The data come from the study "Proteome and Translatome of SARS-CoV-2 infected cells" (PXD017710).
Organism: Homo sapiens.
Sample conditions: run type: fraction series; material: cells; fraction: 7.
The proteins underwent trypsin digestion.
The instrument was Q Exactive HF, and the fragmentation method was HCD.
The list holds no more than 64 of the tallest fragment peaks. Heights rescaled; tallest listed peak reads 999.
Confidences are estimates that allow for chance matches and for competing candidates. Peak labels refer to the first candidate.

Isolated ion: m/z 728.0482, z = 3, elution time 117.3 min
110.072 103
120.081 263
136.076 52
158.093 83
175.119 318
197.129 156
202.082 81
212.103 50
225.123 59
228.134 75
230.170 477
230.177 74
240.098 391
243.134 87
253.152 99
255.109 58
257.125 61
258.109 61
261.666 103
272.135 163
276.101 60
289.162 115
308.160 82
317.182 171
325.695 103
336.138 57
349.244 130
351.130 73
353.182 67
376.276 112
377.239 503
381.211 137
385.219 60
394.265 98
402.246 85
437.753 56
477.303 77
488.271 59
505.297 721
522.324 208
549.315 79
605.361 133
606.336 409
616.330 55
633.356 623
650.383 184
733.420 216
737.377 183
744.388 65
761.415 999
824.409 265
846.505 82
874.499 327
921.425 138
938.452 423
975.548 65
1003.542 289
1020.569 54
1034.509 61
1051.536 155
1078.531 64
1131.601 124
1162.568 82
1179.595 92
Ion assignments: y1 +R = 175.12, y2 +N = 289.16, y3 +I = 402.25, y4 +F = 549.32, y5 +G = 606.34, y6 +M = 737.38, y7 +S = 824.41, y8 +N = 938.45, y9 +L = 1051.54, y10 +Q = 1179.60, b1 +[+229.1629]-F = 377.24, b2 +Q = 505.30, b3 +Q = 633.36, b4 +Q = 761.42, b5 +L = 874.50, b6 +E = 1003.54, b7 +Q = 1131.60, y1-NH3 = 158.09, y2-NH3 = 272.14, y3-NH3 = 385.22, y8-NH3 = 921.43, y9-NH3 = 1034.51, y10-NH3 = 1162.57, b2-NH3 = 488.27, b3-NH3 = 616.33, b4-NH3 = 744.39, a1 = 349.24, a2 = 477.30, a3 = 605.36, a4 = 733.42, a5 = 846.51, a6 = 975.55, NS internal = 202.08, LE-H2O internal = 225.12, LN internal = 228.13, EQ-H2O internal = 240.10, LE internal = 243.13, QQ internal = 257.13, EQ internal = 258.11, SMG internal = 276.10, MGF internal = 336.14, immonium F = 120.08, tag ion = 230.17
Likeliest peptide: [+229.1629]-FQQQLEQLNSMGFINR
ID confidence: very likely
Competing matches: [+229.1629]-FQQQLEQLNAM[+15.9949]GFLNR [long shot]
The fragments do not clearly separate these candidates.
Modified residues: a TMT 6/10/11-plex tag on the N-terminus; Precursor mass error: +1.1 ppm; Cleavages seen: 15 of 15; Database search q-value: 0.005; Protein's organism: Homo sapiens; Precursor neutral mass: 2181.123 Da; Stretches of unproven order: none